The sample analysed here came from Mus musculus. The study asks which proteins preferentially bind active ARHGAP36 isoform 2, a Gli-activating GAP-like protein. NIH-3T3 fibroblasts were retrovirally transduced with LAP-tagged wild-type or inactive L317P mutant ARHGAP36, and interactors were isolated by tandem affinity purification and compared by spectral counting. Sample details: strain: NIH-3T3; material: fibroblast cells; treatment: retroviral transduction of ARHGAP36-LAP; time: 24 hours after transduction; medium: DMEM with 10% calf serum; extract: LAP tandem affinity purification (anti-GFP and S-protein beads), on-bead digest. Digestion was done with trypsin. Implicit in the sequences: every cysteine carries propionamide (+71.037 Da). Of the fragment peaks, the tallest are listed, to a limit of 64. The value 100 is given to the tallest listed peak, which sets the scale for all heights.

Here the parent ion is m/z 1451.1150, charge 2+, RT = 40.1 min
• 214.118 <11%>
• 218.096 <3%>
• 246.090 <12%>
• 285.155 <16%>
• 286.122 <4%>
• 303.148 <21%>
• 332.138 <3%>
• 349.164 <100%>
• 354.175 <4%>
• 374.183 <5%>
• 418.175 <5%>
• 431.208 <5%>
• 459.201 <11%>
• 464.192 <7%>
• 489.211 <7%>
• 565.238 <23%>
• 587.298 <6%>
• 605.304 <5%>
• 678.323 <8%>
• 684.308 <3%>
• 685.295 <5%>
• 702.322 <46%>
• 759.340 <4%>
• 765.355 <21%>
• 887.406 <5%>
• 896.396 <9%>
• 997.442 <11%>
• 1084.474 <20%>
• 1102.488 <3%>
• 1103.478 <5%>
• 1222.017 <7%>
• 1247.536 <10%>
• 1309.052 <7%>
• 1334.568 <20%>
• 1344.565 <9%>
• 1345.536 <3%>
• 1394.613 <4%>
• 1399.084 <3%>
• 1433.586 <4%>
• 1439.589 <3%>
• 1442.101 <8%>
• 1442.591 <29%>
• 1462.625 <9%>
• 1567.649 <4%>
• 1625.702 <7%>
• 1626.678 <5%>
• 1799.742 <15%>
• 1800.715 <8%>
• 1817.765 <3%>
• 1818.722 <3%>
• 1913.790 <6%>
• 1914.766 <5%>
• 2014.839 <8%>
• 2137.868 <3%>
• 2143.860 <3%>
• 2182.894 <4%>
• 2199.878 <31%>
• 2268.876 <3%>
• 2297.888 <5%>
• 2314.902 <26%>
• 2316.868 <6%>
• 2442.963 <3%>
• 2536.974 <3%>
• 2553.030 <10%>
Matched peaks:
- b2, 214.118
- int. AC-28, 218.096
- int. AC, 246.090
- b3, 285.155
- int. CK, 303.148
- y2-17, 332.138
- y2, 349.164
- int. ACK, 374.183
- int. CKN(deam), 418.175
- a4, 431.208
- b4, 459.201
- y3, 464.192
- int. ACKN(deam), 489.211
- y4, 565.238
- b5, 587.298
- y5, 678.323
- b6-18, 684.308
- b6-17, 685.295
- b6, 702.322
- b7, 759.340
- y6, 765.355
- b8, 887.406
- y7, 896.396
- y8, 997.442
- y9, 1084.474
- b10, 1102.488
- y20^2+, 1222.017
- y10, 1247.536
- y21^2+, 1309.052
- y11, 1334.568
- y22^2+, 1344.565
- b12, 1439.589
- precursor-18^2+, 1442.101
- precursor-17^2+, 1442.591
- y12, 1462.625
- b13, 1567.649
- y13, 1625.702
- y14, 1799.742
- b15-17, 1800.715
- b15, 1817.765
- y15, 1913.790
- y16, 2014.839
- y18-17, 2182.894
- y18, 2199.878
- y19-17, 2297.888
- y19, 2314.902
- b22, 2553.030
Leading candidate: NVACKN(deam)GQTNCYQSYSTMSITDCR
Chance of being right: 99%
Alternative assignments: none found
PTMs: deamidation on N6 | Monoisotopic mass: 2900.2197 Da | Intensity explained: 90% | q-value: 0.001 | From protein: Ribonuclease pancreatic (RNASE1, P61823) | Protein's organism: Bos taurus | Measured neutral mass: 2900.215 Da